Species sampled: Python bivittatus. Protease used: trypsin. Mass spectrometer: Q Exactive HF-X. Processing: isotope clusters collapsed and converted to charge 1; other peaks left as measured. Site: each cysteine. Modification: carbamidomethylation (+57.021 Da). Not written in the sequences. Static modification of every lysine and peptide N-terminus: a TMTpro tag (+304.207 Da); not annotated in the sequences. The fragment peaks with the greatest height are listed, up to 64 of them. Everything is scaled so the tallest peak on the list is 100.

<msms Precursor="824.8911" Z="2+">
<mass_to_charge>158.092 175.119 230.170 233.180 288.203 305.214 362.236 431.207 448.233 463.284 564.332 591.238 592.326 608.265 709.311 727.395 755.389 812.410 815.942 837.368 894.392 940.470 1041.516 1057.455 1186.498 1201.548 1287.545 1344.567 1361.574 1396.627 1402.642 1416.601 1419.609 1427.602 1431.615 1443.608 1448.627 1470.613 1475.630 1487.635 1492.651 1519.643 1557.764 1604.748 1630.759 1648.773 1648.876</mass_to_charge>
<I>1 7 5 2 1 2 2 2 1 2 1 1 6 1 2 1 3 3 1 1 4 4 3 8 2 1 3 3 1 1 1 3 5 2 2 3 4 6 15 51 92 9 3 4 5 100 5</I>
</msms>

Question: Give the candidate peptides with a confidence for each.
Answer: {"GTEYGQTCCLR": "confident, 99%"}

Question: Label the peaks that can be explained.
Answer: [(158.092, "y1-NH3"), (175.119, "y1"), (288.203, "y2"), (305.214, "whole tag"), (362.236, "b1"), (431.207, "y3-NH3"), (448.233, "y3"), (463.284, "b2"), (564.332, "a3"), (591.238, "y4-NH3"), (592.326, "b3"), (608.265, "y4"), (709.311, "y5"), (727.395, "a4"), (755.389, "b4"), (812.410, "b5"), (837.368, "y6"), (894.392, "y7"), (940.470, "b6"), (1041.516, "b7"), (1057.455, "y8"), (1186.498, "y9"), (1201.548, "b8"), (1287.545, "y10"), (1361.574, "b9"), (1648.773, "precursor")]

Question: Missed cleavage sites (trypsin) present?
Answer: No site was missed.

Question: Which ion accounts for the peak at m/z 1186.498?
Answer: The peak at m/z 1186.498 belongs to y9, i.e. the last 9 residues (EYGQTCCLR), charge 1+.

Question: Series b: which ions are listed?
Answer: b1, b2, b3, b4, b5, b6, b7, b8 and b9.